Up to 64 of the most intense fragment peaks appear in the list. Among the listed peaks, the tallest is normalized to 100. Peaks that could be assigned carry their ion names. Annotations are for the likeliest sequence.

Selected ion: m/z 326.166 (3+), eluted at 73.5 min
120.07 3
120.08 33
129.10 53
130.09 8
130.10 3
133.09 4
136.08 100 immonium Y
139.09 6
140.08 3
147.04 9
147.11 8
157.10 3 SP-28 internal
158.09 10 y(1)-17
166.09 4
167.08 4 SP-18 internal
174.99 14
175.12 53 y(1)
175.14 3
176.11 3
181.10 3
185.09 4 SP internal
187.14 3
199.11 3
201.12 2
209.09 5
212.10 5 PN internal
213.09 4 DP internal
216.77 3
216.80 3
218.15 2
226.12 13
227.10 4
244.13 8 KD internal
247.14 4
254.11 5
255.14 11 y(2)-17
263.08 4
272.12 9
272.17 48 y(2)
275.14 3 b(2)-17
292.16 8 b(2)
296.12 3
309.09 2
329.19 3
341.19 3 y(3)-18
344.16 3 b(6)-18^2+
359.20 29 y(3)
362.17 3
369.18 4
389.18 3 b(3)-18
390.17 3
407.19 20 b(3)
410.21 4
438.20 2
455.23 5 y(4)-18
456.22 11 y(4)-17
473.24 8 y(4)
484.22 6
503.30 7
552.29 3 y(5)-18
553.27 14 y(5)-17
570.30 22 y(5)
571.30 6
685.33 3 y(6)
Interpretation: YKDPNSPR
Probability: 98%
Modified residues: none; Bonds covered: 6 of 7; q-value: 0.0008

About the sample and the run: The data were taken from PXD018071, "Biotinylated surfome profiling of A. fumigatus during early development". The sample material stems from Aspergillus fumigatus CEA10. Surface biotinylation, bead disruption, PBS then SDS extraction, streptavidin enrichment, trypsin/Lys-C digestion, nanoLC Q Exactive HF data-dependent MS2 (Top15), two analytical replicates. Digested with trypsin. The mass spectrometer used for acquisition was Q Exactive HF.